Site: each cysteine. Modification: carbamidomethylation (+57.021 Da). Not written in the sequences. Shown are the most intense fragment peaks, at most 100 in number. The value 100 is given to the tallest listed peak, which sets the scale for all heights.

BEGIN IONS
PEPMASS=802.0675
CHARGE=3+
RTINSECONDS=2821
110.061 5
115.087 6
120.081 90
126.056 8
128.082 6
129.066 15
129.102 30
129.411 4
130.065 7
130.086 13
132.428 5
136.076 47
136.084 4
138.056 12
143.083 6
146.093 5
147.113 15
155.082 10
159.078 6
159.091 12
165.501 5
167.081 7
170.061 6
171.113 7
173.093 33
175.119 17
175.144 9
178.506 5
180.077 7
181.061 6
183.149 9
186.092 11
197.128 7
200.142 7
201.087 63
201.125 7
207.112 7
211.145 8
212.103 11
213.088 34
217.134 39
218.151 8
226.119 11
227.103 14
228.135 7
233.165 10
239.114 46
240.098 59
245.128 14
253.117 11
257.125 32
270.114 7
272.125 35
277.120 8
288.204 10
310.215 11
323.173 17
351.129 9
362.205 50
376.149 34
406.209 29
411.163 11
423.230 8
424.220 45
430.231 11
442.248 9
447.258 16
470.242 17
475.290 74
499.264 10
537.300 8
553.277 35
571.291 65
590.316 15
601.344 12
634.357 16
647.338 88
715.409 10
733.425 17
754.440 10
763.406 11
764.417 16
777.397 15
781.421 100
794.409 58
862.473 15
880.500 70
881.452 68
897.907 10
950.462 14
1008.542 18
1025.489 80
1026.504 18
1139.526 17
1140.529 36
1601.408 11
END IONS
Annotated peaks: y1+ 147.113, y2+ 218.151, y4+ 362.205, y5+ 475.290, y6+ 590.316, y7+ 647.338, y8+ 794.409, y9+ 881.452, y11+ 1025.489, y12+ 1140.529, b2+ 245.128, b4+ 470.242, b5+ 571.291, b7+ 781.421, b8+ 880.500, b9+ 1008.542, y1-H2O+ 129.102, y1-NH3+ 130.086, y2-H2O+ 200.142, y2-NH3+ 201.125, y4-NH3++ 173.093, y10-H2O+ 950.462, b5-H2O+ 553.277, b7-H2O+ 763.406, b8-H2O+ 862.473, a2+ 217.134, a4+ 442.248, int. SA 159.078, int. LG 171.113, int. PL-CO 183.149, int. PL 211.145, int. PQ 226.119, int. VQ 228.135, int. QQ 257.125, int. PLV 310.215, int. PPQ 323.173, int. PPQT 424.220, int. PPQTPL 634.357, immonium F 120.081
Interpretation: FPPQTPLVQQQN[+0.9840]GSSFGDLGSAK (70%) / FPPQTPLVQQQNGSSFGDLGSAK at M+1 (20%)
Source protein: Arf-GAP domain and FG repeat-containing protein 2 (AGFG2, O95081)
Location: 422-444
Organism: Homo sapiens

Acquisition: Source organism: Homo sapiens. The peptide ions were fragmented by HCD.